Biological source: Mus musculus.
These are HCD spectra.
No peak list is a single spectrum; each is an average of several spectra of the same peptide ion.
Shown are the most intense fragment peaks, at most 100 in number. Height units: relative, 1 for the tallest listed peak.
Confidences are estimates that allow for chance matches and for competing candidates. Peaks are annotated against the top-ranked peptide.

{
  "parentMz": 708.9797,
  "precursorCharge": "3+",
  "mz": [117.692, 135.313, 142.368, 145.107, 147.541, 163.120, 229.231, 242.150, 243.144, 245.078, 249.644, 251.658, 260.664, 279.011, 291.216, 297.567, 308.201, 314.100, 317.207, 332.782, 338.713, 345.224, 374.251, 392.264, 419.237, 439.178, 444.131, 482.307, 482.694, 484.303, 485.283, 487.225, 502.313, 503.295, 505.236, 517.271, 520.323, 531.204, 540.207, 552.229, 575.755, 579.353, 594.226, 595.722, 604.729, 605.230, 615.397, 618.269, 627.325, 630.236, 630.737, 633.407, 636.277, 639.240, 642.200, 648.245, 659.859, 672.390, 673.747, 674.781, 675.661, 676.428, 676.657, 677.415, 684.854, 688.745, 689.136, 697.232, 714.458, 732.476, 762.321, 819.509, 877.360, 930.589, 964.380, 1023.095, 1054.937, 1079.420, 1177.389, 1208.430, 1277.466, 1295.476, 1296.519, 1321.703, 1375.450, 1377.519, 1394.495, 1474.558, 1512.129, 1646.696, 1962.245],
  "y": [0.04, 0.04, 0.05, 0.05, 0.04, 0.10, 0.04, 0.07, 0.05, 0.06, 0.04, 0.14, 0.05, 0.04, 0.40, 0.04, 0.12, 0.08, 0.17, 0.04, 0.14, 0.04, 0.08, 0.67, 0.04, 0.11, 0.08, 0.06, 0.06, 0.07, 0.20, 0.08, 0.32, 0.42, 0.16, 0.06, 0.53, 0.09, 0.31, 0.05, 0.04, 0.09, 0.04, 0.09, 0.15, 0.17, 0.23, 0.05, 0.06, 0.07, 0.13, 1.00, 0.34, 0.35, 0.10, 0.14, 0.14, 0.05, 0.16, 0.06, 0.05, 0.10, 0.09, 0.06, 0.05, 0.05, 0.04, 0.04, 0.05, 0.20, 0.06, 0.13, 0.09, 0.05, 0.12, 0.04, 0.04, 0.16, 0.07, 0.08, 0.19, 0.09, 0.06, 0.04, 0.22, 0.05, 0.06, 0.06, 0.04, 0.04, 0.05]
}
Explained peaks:
| m/z | ion |
|---|---|
| 145.107 | cleaved tag |
| 242.150 | internal IQ |
| 245.078 | internal DE |
| 251.658 | y3-H2O 2+ |
| 260.664 | y3 2+ |
| 291.216 | y1 |
| 308.201 | y4-H2O 2+ |
| 317.207 | y4 2+ |
| 374.251 | y2-H2O |
| 392.264 | y2 |
| 487.225 | b4-H2O |
| 502.313 | y3-H2O |
| 503.295 | y3-NH3 |
| 505.236 | b4 |
| 520.323 | y3 |
| 615.397 | y4-H2O |
| 618.269 | b5-H2O |
| 633.407 | y4 |
| 636.277 | b5 |
| 732.476 | y5 |
| 762.321 | b7-H3PO4 |
| 819.509 | y6 |
| 964.380 | b9-H3PO4 |
| 1079.420 | b10-H3PO4 |
| 1177.389 | b10 |
| 1295.476 | b12-H3PO4 |
| 1375.450 | b12-H2O |
Sequences that fit:
#1 [iTRAQ4plex]-DSGTMGS[Phospho]DSDESVIQTK[iTRAQ4plex]: 95%
Elemental formula: C76[13C]6H138N21[15N]2O38PS | Theoretical neutral mass: 2123.9173 Da | Explained intensity: 54% | Backbone bonds with an ion: 9 of 16 | Source protein: Interferon-induced helicase C domain-containing protein 1 (Ifih1, Q8R5F7) | Species: Mus musculus